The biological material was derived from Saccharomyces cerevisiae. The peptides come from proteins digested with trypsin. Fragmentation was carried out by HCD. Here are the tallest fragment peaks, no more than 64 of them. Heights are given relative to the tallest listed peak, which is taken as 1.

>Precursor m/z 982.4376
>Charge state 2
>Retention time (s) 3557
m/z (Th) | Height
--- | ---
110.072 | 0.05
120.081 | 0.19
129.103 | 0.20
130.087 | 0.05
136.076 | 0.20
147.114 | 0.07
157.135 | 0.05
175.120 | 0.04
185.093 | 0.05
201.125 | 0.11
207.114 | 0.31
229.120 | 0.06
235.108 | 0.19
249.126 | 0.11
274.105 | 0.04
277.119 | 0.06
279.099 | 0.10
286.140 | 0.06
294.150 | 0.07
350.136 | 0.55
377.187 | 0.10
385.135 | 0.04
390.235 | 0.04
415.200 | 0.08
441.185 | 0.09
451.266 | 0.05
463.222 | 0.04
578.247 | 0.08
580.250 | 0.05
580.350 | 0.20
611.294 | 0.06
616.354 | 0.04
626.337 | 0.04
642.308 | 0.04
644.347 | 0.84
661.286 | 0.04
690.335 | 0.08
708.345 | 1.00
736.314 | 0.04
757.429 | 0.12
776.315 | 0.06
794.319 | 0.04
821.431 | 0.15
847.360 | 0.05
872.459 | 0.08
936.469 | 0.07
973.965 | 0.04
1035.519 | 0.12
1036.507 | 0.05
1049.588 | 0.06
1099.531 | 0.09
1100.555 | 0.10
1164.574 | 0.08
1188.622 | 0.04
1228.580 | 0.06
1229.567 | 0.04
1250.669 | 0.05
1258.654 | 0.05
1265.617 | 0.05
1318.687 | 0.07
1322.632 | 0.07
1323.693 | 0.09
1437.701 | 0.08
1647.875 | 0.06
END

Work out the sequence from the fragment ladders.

The precursor at m/z 982.4376 with charge 2+ has a neutral mass of 1962.861 Da.

The y-ion series, read from the C-terminus, with a start of 19.018 (water plus a proton):
y1 147.114: +128.096 = K
y2 294.150: +147.036 = M(+15.99)
y3 441.185: +147.035 = M(+15.99)
y5 611.294: +170.109 = a mass that would fit A + V, or G + L/I
y6 708.345: +97.051 = P
y7 821.431: +113.086 = L/I
y8 936.469: +115.038 = D
y9 1099.531: +163.062 = Y
y10 1228.580: +129.049 = E
Intact peptide (MH+) less the final y ion: 735.29 = an unresolved gap

b ladder from the N-terminus, baseline proton = 1.007:
b2 235.108: +234.101 = a mass that would fit A + Y, or F + S, or H + P
b3 350.136: +115.028 = D
b4 463.222: +113.086 = L/I
b5 578.247: +115.025 = D
b7 736.314: +158.067 = a mass that would fit A + S, or G + T

Together the steps give {234.101}DLD{158.067}EYDLP{170.109}M(+15.99)M(+15.99)K, with each open stretch written as its mass. Leu and Ile weigh the same, so both are written L.

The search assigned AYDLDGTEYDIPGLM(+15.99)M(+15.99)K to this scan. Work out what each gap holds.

Gap 234.101 -> AY (234.100)
Gap 158.067 -> GT (158.069)
Gap 170.109 -> GL (170.106)
Calculated mass 1962.859 Da; observed 1962.861 Da.

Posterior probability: 99%
What each peak is:
mz,ion
708.345,y6
644.347,y6-CH4SO
350.136,b3
207.114,a2
136.076,imm Y
129.103,y1-H2O
235.108,b2
821.431,y7
1035.519,y9-CH4SO
757.429,y7-CH4SO
201.125,internal-DL-CO
377.187,y3-CH4SO
279.099,internal-YD
441.185,y3
1099.531,y9
872.459,y8-CH4SO
415.200,internal-PGLM(+15.99)
1164.574,y10-CH4SO
578.247,b5
147.114,y1
936.469,y8
294.150,y2
1322.632,y12-CH4SO
229.120,internal-DL
277.119,y2-NH3
286.140,internal-LDG
1228.580,y10
611.294,y5
1265.617,y11-CH4SO
847.360,b8-H2O
130.087,y1-NH3
274.105,internal-DGT
736.314,b7
463.222,b4